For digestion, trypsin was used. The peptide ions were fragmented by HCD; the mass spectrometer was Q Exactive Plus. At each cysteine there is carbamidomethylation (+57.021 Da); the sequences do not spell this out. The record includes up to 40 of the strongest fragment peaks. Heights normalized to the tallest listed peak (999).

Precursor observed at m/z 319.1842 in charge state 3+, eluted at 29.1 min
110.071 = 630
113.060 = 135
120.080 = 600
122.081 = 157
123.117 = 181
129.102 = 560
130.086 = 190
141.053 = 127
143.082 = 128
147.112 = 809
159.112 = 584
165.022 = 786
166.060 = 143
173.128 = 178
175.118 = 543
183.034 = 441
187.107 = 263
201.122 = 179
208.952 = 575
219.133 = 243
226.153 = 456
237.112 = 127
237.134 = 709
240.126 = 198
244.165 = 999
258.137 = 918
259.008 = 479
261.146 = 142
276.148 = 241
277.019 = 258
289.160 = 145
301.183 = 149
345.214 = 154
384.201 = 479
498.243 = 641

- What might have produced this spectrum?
  VHFNITPK
Reliability: 0.99
Could also be: n/a

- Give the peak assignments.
  immonium H (110.071), immonium F (120.080), y1-H2O (129.102), y1-NH3 (130.086), y1 (147.112), y2-H2O (226.153), b2 (237.134), y2 (244.165), y3 (345.214), b3 (384.201), b4 (498.243)